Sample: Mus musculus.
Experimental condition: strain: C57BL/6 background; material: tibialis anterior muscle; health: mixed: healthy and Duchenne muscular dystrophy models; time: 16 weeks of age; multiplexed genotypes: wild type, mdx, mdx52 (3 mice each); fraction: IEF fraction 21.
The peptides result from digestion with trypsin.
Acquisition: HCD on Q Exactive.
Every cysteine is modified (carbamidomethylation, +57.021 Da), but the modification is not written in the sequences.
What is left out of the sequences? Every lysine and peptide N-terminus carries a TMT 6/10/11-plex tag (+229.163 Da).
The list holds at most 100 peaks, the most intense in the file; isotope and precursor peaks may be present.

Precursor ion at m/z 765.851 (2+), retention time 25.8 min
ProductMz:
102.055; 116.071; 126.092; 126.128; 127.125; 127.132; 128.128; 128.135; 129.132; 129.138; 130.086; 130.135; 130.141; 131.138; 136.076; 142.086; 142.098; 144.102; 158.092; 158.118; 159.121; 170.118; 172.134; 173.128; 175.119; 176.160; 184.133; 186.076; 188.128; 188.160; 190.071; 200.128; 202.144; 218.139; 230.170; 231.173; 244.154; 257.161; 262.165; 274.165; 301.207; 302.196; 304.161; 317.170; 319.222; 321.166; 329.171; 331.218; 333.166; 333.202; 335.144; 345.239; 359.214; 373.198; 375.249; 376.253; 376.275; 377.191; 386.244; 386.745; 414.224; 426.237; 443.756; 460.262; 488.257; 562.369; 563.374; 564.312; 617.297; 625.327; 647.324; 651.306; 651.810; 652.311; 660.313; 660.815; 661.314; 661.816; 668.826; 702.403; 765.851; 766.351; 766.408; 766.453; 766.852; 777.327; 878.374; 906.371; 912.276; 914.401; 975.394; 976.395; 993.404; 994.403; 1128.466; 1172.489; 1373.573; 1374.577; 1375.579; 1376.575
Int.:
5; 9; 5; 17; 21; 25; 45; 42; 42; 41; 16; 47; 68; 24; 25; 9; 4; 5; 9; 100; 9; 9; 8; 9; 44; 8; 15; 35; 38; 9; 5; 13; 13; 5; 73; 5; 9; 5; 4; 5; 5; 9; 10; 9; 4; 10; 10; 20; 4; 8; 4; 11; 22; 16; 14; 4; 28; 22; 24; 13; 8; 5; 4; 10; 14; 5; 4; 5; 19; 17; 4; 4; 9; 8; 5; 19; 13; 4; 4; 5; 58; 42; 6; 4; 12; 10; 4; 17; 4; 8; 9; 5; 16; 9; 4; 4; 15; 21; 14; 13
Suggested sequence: EEECESYTVR
Confidence in the match: near certain
Modified residues: only the fixed ones; Molecular formula: C60[13C]4H100N15[15N]O25S; Calculated monoisotopic mass: 1529.6871 Da; Cleavages seen: 7 of 9; Protein match: Receptor-type tyrosine-protein phosphatase alpha (Ptpra, P18052); Protein positions: 692-701; Protein's organism: Mus musculus
Labelled peaks:
102.055 E immonium
126.128 tag reporter
127.125 tag reporter
127.132 tag reporter
128.128 tag reporter
128.135 tag reporter
129.132 tag reporter
129.138 tag reporter
130.135 tag reporter
130.141 tag reporter
131.138 tag reporter
136.076 Y immonium
158.092 y1-NH3
175.119 y1
230.170 intact tag
231.173 intact tag 13C
257.161 y2-NH3
304.161 y5-H2O²⁺
331.218 a1
359.214 b1
460.262 a2
488.257 b2
617.297 b3
625.327 y5
765.851 prec²⁺
766.351 prec²⁺ 13C
766.852 prec²⁺ 13C2
777.327 b4
878.374 a5
906.371 b5
914.401 y7
975.394 b6-H2O
976.395 b6-H2O 13C
993.404 b6
994.403 b6 13C
1172.489 y9